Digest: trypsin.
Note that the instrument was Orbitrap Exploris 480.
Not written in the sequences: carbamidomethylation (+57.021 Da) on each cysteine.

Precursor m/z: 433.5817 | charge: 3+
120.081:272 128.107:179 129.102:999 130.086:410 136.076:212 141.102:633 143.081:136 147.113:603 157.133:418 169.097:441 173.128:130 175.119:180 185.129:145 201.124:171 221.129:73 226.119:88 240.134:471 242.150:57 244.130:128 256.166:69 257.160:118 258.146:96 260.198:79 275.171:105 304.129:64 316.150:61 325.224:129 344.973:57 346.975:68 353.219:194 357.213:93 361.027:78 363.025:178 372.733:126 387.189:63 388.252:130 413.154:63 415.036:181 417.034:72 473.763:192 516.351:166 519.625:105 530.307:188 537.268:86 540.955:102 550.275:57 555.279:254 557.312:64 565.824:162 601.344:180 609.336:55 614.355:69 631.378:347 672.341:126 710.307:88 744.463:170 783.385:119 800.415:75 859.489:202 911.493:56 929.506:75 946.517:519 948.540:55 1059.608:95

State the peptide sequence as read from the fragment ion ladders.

Precursor neutral mass is 1297.723 Da (m/z 433.5817, charge state 3+).

With water plus a proton (19.018) as the starting point, the y ladder from the C-terminus reads:
y1 147.113: +128.095 = K
y2 275.171: +128.058 = Q
y3 388.252: +113.081 = L/I
y4 516.351: +128.099 = K
y5 631.378: +115.027 = D
y6 744.463: +113.085 = L/I
y7 859.489: +115.026 = D
y8 946.517: +87.028 = S
y9 1059.608: +113.091 = L/I
End of the y ladder to MH+: 239.12 = an unassigned stretch

Beginning at a proton (1.007), read the b ions from the N-terminus:
b2 169.097: +168.090 = possibly A + P (order not shown)
b3 240.134: +71.037 = A
b4 353.219: +113.085 = L/I
b6 555.279: +202.060 = possibly A + M, or D + S (order not shown)
b8 783.385: +228.106 = possibly D + L/I, or E + V, or M + P (order not shown)
b9 911.493: +128.108 = K
What remains between the final b ion and the whole peptide (MH+, less water)? 369.23 = an unassigned stretch

From these steps alone: {168.090}ALSDLDKLQK. Read L as L or I.

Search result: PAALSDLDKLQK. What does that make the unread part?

168.090 Da is PA, whose residues add up to 168.090.
The peptide's calculated mass is 1297.724 Da.

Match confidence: 99%
Fragment assignments: 129.102 is y1-H2O | 141.102 is a2 | 147.113 is y1 | 946.517 is y8 | 240.134 is b3 | 169.097 is b2 | 157.133 is internal-AL-CO | 130.086 is y1-NH3 | 631.378 is y5 | 555.279 is b6 | 859.489 is y7 | 353.219 is b4 | 473.763 is y8^2 | 530.307 is y9^2 | 601.344 is y11^2 | 201.124 is internal-LS | 744.463 is y6 | 516.351 is y4 | 565.824 is y10^2 | 185.129 is internal-AL | 143.081 is internal-AA | 388.252 is y3 | 173.128 is internal-LS-CO | 325.224 is a4 | 244.130 is internal-DK | 372.733 is y6^2 | 783.385 is b8 | 257.160 is y2-H2O | 275.171 is y2 | 258.146 is y2-NH3 | 1059.608 is y9 | 357.213 is internal-LDK | 537.268 is b6-H2O | 614.355 is y5-NH3 | 256.166 is internal-AAL | 557.312 is y10-NH3^2 | 387.189 is internal-ALSD | 316.150 is internal-LSD | 242.150 is internal-LQ | 911.493 is b9